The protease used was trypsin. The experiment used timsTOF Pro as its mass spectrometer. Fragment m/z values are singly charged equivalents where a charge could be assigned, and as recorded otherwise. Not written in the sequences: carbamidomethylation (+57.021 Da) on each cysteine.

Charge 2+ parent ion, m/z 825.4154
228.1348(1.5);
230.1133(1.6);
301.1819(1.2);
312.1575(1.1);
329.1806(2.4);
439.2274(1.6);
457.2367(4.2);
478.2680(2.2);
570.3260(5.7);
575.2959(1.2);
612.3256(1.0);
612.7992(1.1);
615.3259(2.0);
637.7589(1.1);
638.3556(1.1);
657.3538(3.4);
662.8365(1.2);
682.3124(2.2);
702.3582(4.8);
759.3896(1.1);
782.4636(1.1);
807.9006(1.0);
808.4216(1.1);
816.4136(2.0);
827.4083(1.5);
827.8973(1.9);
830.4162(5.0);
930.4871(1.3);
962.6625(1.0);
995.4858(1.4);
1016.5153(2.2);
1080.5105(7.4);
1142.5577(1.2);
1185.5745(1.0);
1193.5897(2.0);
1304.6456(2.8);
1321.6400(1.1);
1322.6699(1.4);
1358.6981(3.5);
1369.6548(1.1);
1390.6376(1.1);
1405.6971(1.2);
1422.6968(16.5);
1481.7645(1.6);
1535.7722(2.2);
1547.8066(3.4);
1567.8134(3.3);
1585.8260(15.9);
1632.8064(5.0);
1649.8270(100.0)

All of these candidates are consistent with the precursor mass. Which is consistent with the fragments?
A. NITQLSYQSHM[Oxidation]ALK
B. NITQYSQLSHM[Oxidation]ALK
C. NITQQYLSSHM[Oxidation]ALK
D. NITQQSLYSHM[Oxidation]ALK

NITQLSYQSHM[Oxidation]ALK, listed as A.

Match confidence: almost certain, 99%
Assigned peaks:
1649.8270 → precursor
1422.6968 → y12
1080.5105 → y9
570.3260 → b5
830.4162 → y7
702.3582 → y6
457.2367 → b4
1358.6981 → y12-CH4SO
657.3538 → b6
329.1806 → b3
478.2680 → y4
1016.5153 → y9-CH4SO
1535.7722 → y13
615.3259 → y5
1193.5897 → y10
816.4136 → precursor-H2O++
439.2274 → b4-H2O
228.1348 → b2
301.1819 → a3
312.1575 → b3-NH3
759.3896 → y13-H2O++
1321.6400 → y11
638.3556 → y6-CH4SO
1390.6376 → b12